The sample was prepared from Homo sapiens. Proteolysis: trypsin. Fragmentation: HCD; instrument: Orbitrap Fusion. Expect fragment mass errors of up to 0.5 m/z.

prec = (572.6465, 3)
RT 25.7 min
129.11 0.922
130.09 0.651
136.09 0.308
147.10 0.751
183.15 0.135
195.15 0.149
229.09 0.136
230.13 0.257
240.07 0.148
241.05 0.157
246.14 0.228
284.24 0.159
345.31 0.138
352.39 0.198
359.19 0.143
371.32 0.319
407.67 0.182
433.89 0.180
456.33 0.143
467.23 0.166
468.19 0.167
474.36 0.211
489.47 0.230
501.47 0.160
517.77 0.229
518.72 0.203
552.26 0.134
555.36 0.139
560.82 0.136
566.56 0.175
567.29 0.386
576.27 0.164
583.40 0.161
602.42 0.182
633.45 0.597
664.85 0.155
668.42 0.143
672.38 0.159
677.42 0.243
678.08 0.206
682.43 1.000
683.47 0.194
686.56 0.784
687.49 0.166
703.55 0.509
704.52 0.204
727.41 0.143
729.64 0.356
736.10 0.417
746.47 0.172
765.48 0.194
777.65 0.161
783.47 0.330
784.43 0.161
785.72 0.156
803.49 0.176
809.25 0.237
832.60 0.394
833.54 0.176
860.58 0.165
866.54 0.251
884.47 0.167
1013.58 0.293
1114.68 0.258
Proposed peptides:
  VDRPVDTTETKEVVK: confident
Modified residues: none
Chemical formula: C73H126N20O27
Monoisotopic mass: 1714.9101 Da
Error: +4.4 ppm
Share of listed intensity explained: 60%
Bond coverage: 13 of 14
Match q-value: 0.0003
Protein: Titin (TTN, Q8WZ42)
Taxon: Homo sapiens
Precursor neutral mass: 1714.918 Da
Residues whose order the peaks leave open: D2-R3
Peak annotations: 129.11 y1-H2O, 147.10 y1, 246.14 y2, 284.24 b5(2+), 345.31 y3, 352.39 y6(2+), 371.32 b3, 433.89 b8-H2O(2+), 456.33 y4-H2O, 467.23 y8(2+), 468.19 b4, 474.36 y4, 517.77 y9(2+), 602.42 y5, 677.42 b12-H2O(2+), 682.43 b6, 683.47 b6 isotope, 686.56 b12(2+), 703.55 y6, 704.52 y6 isotope, 736.10 b13(2+), 765.48 b7-H2O, 783.47 b7, 784.43 b7 isotope, 785.72 b14(2+), 809.25 y14(2+), 832.60 y7, 833.54 y7 isotope, 866.54 b8-H2O, 884.47 b8, 1013.58 b9, 1114.68 b10